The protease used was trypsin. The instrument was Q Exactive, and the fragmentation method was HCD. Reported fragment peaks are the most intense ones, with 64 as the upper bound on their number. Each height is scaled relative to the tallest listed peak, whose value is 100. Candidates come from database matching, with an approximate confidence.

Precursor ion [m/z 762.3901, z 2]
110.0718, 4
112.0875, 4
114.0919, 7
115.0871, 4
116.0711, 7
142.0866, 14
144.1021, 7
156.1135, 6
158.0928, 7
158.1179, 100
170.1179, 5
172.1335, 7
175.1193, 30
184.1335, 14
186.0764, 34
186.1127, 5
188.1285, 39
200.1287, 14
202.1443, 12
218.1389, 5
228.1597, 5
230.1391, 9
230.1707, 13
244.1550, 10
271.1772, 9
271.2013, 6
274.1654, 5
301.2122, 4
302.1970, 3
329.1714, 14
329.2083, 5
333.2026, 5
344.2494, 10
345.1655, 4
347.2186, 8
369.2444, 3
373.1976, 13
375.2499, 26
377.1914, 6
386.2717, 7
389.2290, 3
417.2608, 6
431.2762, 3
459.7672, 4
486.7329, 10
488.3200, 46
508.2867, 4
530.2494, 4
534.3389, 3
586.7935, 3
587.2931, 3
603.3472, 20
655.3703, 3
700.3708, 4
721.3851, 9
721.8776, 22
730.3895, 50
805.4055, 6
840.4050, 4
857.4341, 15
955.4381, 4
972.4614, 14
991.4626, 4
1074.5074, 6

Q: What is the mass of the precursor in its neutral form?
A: A neutral mass of 1522.766 Da follows from (m/z − 1.00728) × 2.

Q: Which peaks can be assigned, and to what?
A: 175.1193 y_1 | 488.3200 y_4 | 603.3472 y_5 | 805.4055 y_7 | 991.4626 y_9 | 386.2717 b_1 | 158.0928 y_1-NH3 | 271.1772 y_2-NH3 | 1074.5074 y_10-CH4SO | 655.3703 b_4-CH4SO | 857.4341 b_6-CH4SO | 972.4614 b_7-CH4SO | 730.3895 p-CH4SO++ | 112.0875 Imm-R-NH3 | 230.1707 cleaved tag

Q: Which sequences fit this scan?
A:
  (tmt)-RM(ox)GESDDSILR 0.99